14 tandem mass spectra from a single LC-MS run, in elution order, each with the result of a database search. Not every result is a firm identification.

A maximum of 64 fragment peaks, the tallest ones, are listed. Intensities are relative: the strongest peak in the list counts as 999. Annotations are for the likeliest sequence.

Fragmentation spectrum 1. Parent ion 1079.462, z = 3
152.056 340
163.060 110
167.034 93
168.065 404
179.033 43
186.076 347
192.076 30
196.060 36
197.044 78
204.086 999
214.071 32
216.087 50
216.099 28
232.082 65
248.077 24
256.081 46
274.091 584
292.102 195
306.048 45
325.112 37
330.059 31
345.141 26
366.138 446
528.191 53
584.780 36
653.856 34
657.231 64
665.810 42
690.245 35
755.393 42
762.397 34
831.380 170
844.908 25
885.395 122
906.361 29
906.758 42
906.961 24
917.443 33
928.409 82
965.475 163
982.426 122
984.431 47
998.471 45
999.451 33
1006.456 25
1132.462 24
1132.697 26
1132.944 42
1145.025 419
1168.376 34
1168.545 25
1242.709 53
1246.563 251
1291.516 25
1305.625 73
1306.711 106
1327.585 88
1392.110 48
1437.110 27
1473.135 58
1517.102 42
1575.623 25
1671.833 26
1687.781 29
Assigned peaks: no assignments
Hits: none found

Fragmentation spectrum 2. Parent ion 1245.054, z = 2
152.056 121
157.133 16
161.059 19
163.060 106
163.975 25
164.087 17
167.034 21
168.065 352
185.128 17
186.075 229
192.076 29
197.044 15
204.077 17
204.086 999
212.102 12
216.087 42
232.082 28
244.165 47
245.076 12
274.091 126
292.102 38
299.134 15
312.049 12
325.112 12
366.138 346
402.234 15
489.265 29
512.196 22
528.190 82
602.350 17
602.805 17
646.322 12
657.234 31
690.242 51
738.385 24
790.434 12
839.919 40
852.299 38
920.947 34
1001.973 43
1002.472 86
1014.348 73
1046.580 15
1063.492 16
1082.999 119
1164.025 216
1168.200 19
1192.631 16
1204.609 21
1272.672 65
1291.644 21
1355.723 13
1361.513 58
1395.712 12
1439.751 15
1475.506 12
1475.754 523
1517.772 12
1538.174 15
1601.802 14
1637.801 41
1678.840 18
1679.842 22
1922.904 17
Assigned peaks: 244.165 y_2, 402.234 y_4, 489.265 y_5, 602.350 y_6, 790.434 y_8, 185.128 b_2, 157.133 a_2, 168.065 ox HexNAc-2H2O, 186.075 ox HexNAc-H2O, 204.086 ox HexNAc, 366.138 ox HexHexNAc, 528.190 ox Hex2HexNAc, 738.385 Y1^2, 839.919 Y2^2, 920.947 Y3^2, 1001.973 Y4^2, 1082.999 Y5^2, 1272.672 Y0, 1475.754 Y1, 1678.840 Y2, 212.102 internal PN, 299.134 internal SPN, 1002.472 Y4^2 iso1, 1679.842 Y2 iso1
Hits:
#1 ALSPNSTISSAPK carrying about 1216 Da of N-glycan of unsettled composition: probable

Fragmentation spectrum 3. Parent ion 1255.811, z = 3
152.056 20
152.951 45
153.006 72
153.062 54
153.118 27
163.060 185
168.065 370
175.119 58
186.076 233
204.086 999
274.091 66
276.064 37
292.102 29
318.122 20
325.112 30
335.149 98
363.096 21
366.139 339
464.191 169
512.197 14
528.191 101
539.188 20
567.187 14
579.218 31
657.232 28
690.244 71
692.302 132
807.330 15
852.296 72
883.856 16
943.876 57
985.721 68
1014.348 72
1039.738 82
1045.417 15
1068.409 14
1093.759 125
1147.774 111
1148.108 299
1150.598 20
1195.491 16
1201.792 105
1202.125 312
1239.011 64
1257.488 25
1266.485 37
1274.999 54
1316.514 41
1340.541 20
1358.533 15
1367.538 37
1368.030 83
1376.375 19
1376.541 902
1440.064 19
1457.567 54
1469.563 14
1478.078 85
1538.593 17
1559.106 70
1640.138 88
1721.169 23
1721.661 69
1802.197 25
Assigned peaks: 175.119 y_1, 335.149 y_2, 464.191 y_3, 579.218 y_4, 692.302 y_5, 807.330 y_6, 1068.409 y_8, 276.064 b_2, 363.096 b_3, 567.187 b_5, 318.122 y_2-NH3, 539.188 a_5, 168.065 ox HexNAc-2H2O, 186.076 ox HexNAc-H2O, 204.086 ox HexNAc, 366.139 ox HexHexNAc, 528.191 ox Hex2HexNAc, 985.721 Y2^3, 1039.738 Y3^3, 1093.759 Y4^3, 1147.774 Y5^3, 1274.999 Y0^2, 1376.541 Y1^2, 1478.078 Y2^2, 1559.106 Y3^2, 1640.138 Y4^2, 1721.169 Y5^2, 1148.108 Y5^3 iso1, 1721.661 Y5^2 iso1
Hits:
#1 C(cam)DSGFALDSEERNC(cam)TDIDEC(cam)R, glycosylated (about 1216 Da of glycan, composition uncertain): probable

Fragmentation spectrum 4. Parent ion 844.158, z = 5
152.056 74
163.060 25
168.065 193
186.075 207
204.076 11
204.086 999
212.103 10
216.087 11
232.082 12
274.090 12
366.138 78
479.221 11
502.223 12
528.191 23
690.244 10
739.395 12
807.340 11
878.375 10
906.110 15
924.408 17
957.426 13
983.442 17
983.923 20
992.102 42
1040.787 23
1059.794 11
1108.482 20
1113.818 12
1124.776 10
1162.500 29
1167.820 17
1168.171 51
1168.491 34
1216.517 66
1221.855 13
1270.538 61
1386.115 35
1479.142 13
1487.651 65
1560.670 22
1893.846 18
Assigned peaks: no assignments
Hits: unknown

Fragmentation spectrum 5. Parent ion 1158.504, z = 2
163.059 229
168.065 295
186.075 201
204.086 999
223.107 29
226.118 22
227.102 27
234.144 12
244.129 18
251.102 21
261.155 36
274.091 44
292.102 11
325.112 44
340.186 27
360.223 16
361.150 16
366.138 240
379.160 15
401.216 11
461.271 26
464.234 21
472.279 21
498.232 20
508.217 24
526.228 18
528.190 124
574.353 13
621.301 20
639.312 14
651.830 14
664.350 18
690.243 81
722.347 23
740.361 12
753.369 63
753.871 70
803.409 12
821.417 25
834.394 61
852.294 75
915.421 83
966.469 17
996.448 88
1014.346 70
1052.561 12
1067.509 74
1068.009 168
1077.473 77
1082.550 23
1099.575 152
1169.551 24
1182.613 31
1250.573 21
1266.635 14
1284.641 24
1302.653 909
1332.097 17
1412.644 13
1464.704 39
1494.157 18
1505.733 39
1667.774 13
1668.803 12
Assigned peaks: 261.155 y_2, 360.223 y_3, 461.271 y_4, 574.353 y_5, 251.102 b_2, 379.160 b_4, 526.228 b_5, 639.312 b_6, 740.361 b_7, 244.129 y_2-NH3, 361.150 b_4-H2O, 508.217 b_5-H2O, 621.301 b_6-H2O, 722.347 b_7-H2O, 821.417 b_8-H2O, 223.107 a_2, 498.232 a_5, 168.065 ox HexNAc-2H2O, 186.075 ox HexNAc-H2O, 204.086 ox HexNAc, 366.138 ox HexHexNAc, 528.190 ox Hex2HexNAc, 651.830 Y1^2, 753.369 Y2^2, 834.394 Y3^2, 915.421 Y4^2, 996.448 Y5^2, 1099.575 Y0, 1302.653 Y1, 1505.733 Y2, 1667.774 Y3, 753.871 Y2^2 iso1
Hits:
#1 SYAGFLTVNK, glycosylated (about 1216 Da of glycan, composition uncertain): probable

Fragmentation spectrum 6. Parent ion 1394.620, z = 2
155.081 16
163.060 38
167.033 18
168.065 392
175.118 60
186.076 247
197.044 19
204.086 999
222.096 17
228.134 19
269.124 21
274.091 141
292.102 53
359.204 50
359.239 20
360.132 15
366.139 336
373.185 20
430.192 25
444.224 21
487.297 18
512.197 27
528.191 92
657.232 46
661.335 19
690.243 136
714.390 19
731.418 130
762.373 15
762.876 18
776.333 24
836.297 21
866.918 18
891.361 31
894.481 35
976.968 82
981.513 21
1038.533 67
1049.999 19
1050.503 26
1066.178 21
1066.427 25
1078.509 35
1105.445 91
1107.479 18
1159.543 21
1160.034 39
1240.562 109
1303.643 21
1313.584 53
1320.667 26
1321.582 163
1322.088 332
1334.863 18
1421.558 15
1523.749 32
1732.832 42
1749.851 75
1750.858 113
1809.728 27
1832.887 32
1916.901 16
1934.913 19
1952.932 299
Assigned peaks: 175.118 y_1, 359.239 y_3, 487.297 y_4, 731.418 y_6, 894.481 y_7, 981.513 y_8, 1038.533 y_9, 1320.667 y_12, 430.192 b_4, 714.390 y_6-NH3, 1303.643 y_12-NH3, 168.065 ox HexNAc-2H2O, 186.076 ox HexNAc-H2O, 204.086 ox HexNAc, 366.139 ox HexHexNAc, 512.197 ox HexHexNAcFuc, 528.191 ox Hex2HexNAc, 976.968 Y1^2, 1049.999 Y1+Fuc^2, 1078.509 Y2^2, 1159.543 Y3^2, 1240.562 Y4^2, 1321.582 Y5^2, 1749.851 Y0, 1952.932 Y1, 228.134 internal LN, 373.185 internal PFQ, 444.224 internal PFQA, 1050.503 Y1+Fuc^2 iso1, 1322.088 Y5^2 iso1, 1750.858 Y0 iso1
Hits:
#1 SDLNPANGSYPFQALR carrying about 1038 Da of N-glycan of unsettled composition: probable

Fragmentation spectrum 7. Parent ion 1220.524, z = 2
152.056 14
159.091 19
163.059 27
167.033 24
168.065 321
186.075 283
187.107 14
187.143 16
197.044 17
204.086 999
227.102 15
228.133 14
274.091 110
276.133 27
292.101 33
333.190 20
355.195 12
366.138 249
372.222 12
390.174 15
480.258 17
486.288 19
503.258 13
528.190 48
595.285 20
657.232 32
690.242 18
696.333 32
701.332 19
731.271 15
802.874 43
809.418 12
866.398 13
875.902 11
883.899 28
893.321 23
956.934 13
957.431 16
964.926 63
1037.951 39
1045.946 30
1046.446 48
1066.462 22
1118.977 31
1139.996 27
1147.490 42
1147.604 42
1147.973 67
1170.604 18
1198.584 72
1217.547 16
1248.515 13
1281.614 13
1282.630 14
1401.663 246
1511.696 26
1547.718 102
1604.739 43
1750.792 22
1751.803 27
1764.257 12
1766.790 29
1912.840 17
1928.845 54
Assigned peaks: 333.190 y_2, 480.258 y_3, 595.285 y_4, 696.333 y_5, 809.418 y_6, 276.133 b_2, 390.174 b_3, 503.258 b_4, 866.398 b_7, 168.065 ox HexNAc-2H2O, 186.075 ox HexNAc-H2O, 204.086 ox HexNAc, 366.138 ox HexHexNAc, 528.190 ox Hex2HexNAc, 802.874 Y2^2, 875.902 Y2+Fuc^2, 883.899 Y3^2, 964.926 Y4^2, 1045.946 Y5^2, 1198.584 Y0, 1401.663 Y1, 1547.718 Y1+Fuc, 1604.739 Y2, 1750.792 Y2+Fuc, 1766.790 Y3, 1928.845 Y4, 228.133 internal NI, 159.091 imm. W, 1046.446 Y5^2 iso1, 1751.803 Y2+Fuc iso1
Hits:
#1 FQNITDFWK plus an N-glycan near 1241 Da; its composition is open: probable

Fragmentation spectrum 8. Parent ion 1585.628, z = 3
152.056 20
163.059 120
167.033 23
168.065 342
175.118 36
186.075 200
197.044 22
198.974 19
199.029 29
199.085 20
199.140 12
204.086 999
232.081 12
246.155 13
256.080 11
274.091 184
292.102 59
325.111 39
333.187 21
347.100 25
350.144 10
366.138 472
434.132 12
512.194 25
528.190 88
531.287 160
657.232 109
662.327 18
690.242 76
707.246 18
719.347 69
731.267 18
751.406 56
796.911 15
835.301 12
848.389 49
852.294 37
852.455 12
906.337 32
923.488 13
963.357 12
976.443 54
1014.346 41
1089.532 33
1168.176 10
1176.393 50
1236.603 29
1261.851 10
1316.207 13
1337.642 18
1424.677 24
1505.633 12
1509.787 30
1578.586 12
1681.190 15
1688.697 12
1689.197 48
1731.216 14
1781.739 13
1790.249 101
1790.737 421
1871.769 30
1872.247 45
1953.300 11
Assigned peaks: no assignments
Hits: unassigned

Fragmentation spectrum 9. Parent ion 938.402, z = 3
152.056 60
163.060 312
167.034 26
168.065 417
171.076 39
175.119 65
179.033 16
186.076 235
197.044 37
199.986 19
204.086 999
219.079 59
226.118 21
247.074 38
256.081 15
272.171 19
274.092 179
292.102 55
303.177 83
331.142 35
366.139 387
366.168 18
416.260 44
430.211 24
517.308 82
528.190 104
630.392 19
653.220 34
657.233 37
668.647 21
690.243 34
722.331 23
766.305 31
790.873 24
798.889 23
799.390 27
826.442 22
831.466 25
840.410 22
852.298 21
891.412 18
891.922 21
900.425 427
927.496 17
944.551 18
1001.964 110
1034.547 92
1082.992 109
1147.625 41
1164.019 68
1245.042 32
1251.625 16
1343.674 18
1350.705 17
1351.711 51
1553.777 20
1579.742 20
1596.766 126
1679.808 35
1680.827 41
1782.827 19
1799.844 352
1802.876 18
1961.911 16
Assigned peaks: 175.119 y_1, 303.177 y_2, 416.260 y_3, 517.308 y_4, 630.392 y_5, 831.466 y_7, 944.551 y_8, 1350.705 y_12, 247.074 b_2, 653.220 b_6, 766.305 b_7, 219.079 a_2, 168.065 ox HexNAc-2H2O, 186.076 ox HexNAc-H2O, 204.086 ox HexNAc, 366.139 ox HexHexNAc, 528.190 ox Hex2HexNAc, 722.331 Y3^3, 798.889 Y0^2, 900.425 Y1^2, 1001.964 Y2^2, 1082.992 Y3^2, 1164.019 Y4^2, 1245.042 Y5^2, 1596.766 Y0, 1799.844 Y1, 799.390 Y0^2 iso1
Hits:
#1 DMSDGFISNLTIQR with an N-glycan of about 1216 Da, composition not settled: probable

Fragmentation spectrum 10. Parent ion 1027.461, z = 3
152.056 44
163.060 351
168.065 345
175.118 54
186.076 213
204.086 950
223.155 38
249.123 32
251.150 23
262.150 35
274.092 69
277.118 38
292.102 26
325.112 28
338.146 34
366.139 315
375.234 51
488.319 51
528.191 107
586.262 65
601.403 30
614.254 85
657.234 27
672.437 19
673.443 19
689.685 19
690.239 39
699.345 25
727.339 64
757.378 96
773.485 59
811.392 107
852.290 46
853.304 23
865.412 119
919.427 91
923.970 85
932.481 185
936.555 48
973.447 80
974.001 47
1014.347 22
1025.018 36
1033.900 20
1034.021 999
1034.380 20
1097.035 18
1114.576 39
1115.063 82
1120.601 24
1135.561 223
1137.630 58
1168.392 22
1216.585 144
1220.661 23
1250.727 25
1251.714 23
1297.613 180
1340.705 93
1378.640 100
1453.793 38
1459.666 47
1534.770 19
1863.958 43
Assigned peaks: 175.118 y_1, 262.150 y_2, 375.234 y_3, 488.319 y_4, 601.403 y_5, 672.437 y_6, 773.485 y_7, 936.555 y_8, 1137.630 y_10, 277.118 b_2, 614.254 b_5, 727.339 b_6, 1120.601 y_10-NH3, 249.123 a_2, 586.262 a_5, 699.345 a_6, 168.065 ox HexNAc-2H2O, 186.076 ox HexNAc-H2O, 204.086 ox HexNAc, 366.139 ox HexHexNAc, 528.191 ox Hex2HexNAc, 689.685 Y1^3, 757.378 Y2^3, 811.392 Y3^3, 865.412 Y4^3, 919.427 Y5^3, 932.481 Y0^2, 1034.021 Y1^2, 1135.561 Y2^2, 1216.585 Y3^2, 1297.613 Y4^2, 1378.640 Y5^2, 1863.958 Y0, 223.155 internal HI-CO, 251.150 internal HI, 338.146 internal AEH
Hits:
#1 FEAEHISNYTALLLSR plus an N-glycan near 1216 Da; its composition is open: probable

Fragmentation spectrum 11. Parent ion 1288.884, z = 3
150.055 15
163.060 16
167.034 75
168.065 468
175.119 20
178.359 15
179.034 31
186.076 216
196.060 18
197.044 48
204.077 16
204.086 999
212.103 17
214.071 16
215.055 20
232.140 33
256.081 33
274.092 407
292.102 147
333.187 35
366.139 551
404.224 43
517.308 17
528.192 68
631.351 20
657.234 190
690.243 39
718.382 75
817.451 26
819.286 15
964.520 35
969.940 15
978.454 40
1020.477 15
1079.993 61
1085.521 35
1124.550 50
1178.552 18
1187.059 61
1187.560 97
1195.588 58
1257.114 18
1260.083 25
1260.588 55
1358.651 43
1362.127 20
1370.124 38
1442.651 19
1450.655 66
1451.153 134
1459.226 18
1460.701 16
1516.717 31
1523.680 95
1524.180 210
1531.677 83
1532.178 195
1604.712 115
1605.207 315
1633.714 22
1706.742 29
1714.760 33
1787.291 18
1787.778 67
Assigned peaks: 175.119 y_1, 232.140 y_2, 333.187 y_3, 404.224 y_4, 517.308 y_5, 631.351 y_6, 718.382 y_7, 817.451 y_8, 964.520 y_9, 1124.550 y_10, 1195.588 y_11, 1358.651 y_12, 1516.717 y_14, 978.454 y_18^2, 1178.552 y_11-NH3, 969.940 y_18-NH3^2, 168.065 ox HexNAc-2H2O, 186.076 ox HexNAc-H2O, 204.086 ox HexNAc, 274.092 ox NeuAc-H2O, 292.102 ox NeuAc, 366.139 ox HexHexNAc, 528.192 ox Hex2HexNAc, 657.234 ox HexHexNAcNeuAc, 1085.521 Y0^2, 1187.059 Y1^2, 1260.083 Y1+Fuc^2, 1450.655 Y4^2, 1531.677 Y5^2, 212.103 internal PN, 1187.560 Y1^2 iso1, 1260.588 Y1+Fuc^2 iso1, 1451.153 Y4^2 iso1, 1532.178 Y5^2 iso1
Hits:
#1 ITPNNN(HexNAc3Hex4Fuc1NeuAc1)GTYAC(cam)FVSNLATGR: probable
Formula: C157H250N32O78S

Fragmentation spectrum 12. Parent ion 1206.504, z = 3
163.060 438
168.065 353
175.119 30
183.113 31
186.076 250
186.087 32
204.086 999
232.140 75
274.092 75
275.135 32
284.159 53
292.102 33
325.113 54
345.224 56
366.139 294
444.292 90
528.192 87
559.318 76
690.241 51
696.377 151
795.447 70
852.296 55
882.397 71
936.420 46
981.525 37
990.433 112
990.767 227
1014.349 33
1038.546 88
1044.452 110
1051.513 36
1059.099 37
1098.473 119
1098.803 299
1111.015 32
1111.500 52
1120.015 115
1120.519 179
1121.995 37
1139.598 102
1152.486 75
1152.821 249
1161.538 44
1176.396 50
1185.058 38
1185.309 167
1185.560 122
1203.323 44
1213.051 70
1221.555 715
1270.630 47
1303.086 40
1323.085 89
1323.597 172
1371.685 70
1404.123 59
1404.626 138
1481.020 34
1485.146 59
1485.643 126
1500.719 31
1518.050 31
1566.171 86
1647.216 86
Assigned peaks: 175.119 y_1, 232.140 y_2, 345.224 y_3, 444.292 y_4, 559.318 y_5, 696.377 y_6, 795.447 y_7, 981.525 y_8, 1038.546 y_9, 1139.598 y_10, 1270.630 y_11, 1371.685 y_12, 1500.719 y_13, 183.113 b_2-H2O, 284.159 b_3-H2O, 168.065 ox HexNAc-2H2O, 186.076 ox HexNAc-H2O, 204.086 ox HexNAc, 366.139 ox HexHexNAc, 528.192 ox Hex2HexNAc, 882.397 Y2^3, 936.420 Y3^3, 990.433 Y4^3, 1044.452 Y5^3, 1120.015 Y0^2, 1221.555 Y1^2, 1323.085 Y2^2, 1404.123 Y3^2, 1485.146 Y4^2, 1566.171 Y5^2, 990.767 Y4^3 iso1, 1120.519 Y0^2 iso1, 1323.597 Y2^2 iso1, 1404.626 Y3^2 iso1, 1485.643 Y4^2 iso1
Hits:
#1 VTTYC(cam)NETMTGWVHDVLGR with an N-glycan of about 1378 Da, composition not settled: probable

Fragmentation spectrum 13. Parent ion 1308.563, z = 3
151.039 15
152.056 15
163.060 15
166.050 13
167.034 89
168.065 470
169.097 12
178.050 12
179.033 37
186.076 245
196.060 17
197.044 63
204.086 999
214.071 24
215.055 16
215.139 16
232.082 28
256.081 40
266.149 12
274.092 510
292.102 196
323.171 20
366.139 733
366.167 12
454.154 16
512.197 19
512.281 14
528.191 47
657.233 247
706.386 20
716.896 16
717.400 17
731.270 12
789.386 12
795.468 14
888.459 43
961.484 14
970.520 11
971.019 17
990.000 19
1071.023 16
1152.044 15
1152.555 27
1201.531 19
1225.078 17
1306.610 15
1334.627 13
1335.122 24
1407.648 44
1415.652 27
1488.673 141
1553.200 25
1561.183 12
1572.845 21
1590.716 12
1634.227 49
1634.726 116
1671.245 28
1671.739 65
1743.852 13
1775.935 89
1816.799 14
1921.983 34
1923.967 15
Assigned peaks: no assignments
Hits: unassigned

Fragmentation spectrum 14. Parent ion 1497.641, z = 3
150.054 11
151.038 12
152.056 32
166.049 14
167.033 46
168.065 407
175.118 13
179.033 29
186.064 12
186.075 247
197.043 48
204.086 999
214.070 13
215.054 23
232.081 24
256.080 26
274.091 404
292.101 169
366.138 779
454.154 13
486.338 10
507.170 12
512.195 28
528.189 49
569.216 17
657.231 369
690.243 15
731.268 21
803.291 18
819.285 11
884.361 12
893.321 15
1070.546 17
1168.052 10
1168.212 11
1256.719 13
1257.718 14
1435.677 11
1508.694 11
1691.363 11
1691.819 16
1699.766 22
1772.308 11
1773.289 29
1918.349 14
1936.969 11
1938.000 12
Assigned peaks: 175.118 y_1, 486.338 y_4, 507.170 b_4, 884.361 b_7, 168.065 ox HexNAc-2H2O, 186.075 ox HexNAc-H2O, 204.086 ox HexNAc, 274.091 ox NeuAc-H2O, 292.101 ox NeuAc, 366.138 ox HexHexNAc, 512.195 ox HexHexNAcFuc, 528.189 ox Hex2HexNAc, 657.231 ox HexHexNAcNeuAc, 1070.546 Y1^2, 1936.969 Y0
Hits:
#1 DFEDLYTPVN(HexNAc5Hex5Fuc1NeuAc2)GSIVIVR: probable
Formula: C186H296N28O98

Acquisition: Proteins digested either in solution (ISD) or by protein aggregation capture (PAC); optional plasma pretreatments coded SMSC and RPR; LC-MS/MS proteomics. Enzyme: trypsin. Ion dissociation was performed by HCD.